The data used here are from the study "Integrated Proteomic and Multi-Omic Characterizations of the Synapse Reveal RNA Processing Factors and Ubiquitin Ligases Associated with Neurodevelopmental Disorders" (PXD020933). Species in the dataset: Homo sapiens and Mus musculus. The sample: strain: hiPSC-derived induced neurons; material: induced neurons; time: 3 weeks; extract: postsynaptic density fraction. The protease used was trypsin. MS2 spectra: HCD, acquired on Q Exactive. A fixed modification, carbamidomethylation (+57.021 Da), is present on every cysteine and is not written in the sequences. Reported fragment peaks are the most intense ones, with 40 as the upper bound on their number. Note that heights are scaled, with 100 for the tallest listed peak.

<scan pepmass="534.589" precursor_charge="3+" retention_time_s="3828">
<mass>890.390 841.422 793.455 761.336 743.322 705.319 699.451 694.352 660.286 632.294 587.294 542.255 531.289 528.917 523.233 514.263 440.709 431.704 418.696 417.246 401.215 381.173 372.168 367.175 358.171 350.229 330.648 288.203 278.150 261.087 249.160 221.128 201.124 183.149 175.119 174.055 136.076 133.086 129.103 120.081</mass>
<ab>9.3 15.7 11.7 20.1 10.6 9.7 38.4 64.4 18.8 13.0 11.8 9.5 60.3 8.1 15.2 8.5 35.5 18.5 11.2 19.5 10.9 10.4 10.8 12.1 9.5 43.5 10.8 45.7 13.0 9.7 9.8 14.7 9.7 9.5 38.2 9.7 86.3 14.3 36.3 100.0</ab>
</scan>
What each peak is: -
Best candidate: unknown
Measured neutral mass: 1600.745 Da